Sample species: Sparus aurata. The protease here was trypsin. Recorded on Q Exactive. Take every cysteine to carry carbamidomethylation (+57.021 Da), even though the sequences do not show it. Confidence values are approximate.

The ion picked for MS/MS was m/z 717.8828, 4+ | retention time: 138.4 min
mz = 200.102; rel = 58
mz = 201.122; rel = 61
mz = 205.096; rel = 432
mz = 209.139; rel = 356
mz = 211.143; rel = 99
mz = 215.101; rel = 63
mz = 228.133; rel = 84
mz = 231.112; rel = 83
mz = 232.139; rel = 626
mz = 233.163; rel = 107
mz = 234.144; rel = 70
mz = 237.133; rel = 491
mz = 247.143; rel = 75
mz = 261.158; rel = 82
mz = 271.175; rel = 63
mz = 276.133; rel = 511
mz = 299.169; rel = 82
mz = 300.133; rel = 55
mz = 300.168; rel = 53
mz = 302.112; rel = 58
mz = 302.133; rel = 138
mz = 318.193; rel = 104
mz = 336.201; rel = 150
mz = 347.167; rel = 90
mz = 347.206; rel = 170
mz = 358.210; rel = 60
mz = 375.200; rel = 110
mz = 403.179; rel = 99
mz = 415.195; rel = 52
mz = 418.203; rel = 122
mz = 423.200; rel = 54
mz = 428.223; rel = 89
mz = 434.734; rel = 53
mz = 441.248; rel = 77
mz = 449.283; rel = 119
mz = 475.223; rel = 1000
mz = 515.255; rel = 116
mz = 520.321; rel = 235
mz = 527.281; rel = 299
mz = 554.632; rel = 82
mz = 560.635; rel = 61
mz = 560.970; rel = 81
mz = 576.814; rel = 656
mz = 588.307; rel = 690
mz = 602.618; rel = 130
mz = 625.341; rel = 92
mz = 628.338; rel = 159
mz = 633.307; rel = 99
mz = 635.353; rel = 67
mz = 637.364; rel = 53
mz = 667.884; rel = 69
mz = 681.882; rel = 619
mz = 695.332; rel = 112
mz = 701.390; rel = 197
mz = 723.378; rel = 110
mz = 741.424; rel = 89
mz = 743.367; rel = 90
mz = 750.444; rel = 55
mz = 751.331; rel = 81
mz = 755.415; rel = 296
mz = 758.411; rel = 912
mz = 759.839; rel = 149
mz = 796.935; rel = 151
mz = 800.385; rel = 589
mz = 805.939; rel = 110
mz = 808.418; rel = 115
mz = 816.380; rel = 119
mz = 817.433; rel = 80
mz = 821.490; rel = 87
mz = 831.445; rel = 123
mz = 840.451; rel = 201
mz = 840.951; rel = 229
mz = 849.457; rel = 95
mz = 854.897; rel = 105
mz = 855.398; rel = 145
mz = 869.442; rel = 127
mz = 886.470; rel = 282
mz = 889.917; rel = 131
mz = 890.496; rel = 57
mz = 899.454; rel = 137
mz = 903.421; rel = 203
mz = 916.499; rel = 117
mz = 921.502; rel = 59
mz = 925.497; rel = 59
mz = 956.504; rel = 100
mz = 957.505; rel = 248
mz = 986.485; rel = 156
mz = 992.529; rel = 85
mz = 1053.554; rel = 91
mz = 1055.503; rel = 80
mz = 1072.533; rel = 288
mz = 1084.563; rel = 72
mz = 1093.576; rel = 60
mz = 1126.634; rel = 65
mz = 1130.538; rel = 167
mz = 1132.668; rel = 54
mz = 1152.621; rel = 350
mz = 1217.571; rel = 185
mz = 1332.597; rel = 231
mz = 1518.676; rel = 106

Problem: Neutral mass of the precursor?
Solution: 2867.502 Da, from (m/z − 1.00728) × 4.

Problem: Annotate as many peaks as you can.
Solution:
| m/z | ion |
|---|---|
| 232.139 | y2 +GR |
| 347.167 | y3 +D |
| 418.203 | y4 +A |
| 475.223 | y5 +G |
| 588.307 | y6 +L |
| 701.390 | y7 +L |
| 758.411 | y8 +G |
| 886.470 | y9 +Q |
| 957.505 | y10 +A |
| 1072.533 | y11 +D |
| 237.133 | b2 +HV |
| 336.201 | b3 +V |
| 449.283 | b4 +L |
| 520.321 | b5 +A |
| 925.497 | b9 |
| 1053.554 | b10 +Q |
| 527.281 | b10²⁺ |
| 1152.621 | b11 +V |
| 576.814 | b11²⁺ |
| 625.341 | b12²⁺ +P |
| 681.882 | b13²⁺ +L |
| 755.415 | b14²⁺ +F |
| 805.939 | b15²⁺ +T |
| 849.457 | b16²⁺ +S |
| 956.504 | b18²⁺ +VD |
| 1084.563 | b21²⁺ +AQG |
| 723.378 | b21³⁺ |
| 869.442 | y9-NH3 |
| 434.734 | y9-H2O²⁺ |
| 1055.503 | y11-NH3 |
| 318.193 | b3-H2O |
| 796.935 | b15-H2O²⁺ |
| 840.451 | b16-H2O²⁺ |
| 209.139 | a2 |
| 200.102 | int(AQ) |
| 211.143 | int(PL) |
| 215.101 | int(VD) |
| 228.133 | int(QV) |
| 233.163 | int(LF-CO) |
| 261.158 | int(LF) |
| 299.169 | int(QGL) |
| 302.133 | int(SVD) |
| 358.210 | int(PLF) |
| 403.179 | int(TSVD) |
| 633.307 | int(PNGHQV) |
| 840.951 | b16-H2O²⁺ 13C |

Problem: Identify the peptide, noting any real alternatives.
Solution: HVVLAPNGHQVPLFTSVDAQGLLGADGR (0.99)
Likely co-fragmented peptide: FGAVFLWDSGSSVGDLSGHSK/3 at m/z 718.35, with b2 205.096, y2 234.144, b3 276.133, b4 375.200, y4 428.223, y5 515.255, y6 628.338, b6 635.353, y7 743.367, y8 800.385, y9 899.454, y10 986.485, y12 1130.538, y13 1217.571, y14 1332.597, y15 1518.676